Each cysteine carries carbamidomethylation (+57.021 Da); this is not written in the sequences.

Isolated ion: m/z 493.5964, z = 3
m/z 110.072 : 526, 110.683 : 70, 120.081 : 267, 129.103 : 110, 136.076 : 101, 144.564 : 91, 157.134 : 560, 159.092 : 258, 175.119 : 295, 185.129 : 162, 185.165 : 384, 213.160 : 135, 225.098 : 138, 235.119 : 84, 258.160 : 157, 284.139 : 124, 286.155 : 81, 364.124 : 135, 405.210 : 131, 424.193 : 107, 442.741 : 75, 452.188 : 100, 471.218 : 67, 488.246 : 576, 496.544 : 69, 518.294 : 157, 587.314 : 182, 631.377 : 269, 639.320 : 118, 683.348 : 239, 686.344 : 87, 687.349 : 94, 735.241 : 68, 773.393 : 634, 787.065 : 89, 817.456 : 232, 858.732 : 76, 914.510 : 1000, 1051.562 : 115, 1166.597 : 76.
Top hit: LAQDHPWLLTER (firm, 99%)
PTMs: none
Elemental formula: C67H103N19O19
Intensity explained: 54%
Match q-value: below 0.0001
Order not fixed by the main ion series: T10-E11
Peak identities:
110.072,immonium H
157.134,a_2
159.092,immonium W
175.119,y_1
185.129,b_2
235.119,int. HP
284.139,int. PW
405.210,y_3
452.188,int. AQDH
518.294,y_4
631.377,y_5
639.320,y_10-NH3²⁺
683.348,y_11²⁺
817.456,y_6
914.510,y_7
1051.562,y_8
1166.597,y_9

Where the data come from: In terms of species, the sample is from Dicentrarchus labrax. The enzyme used for digestion was trypsin. Instrument of acquisition: Q Exactive.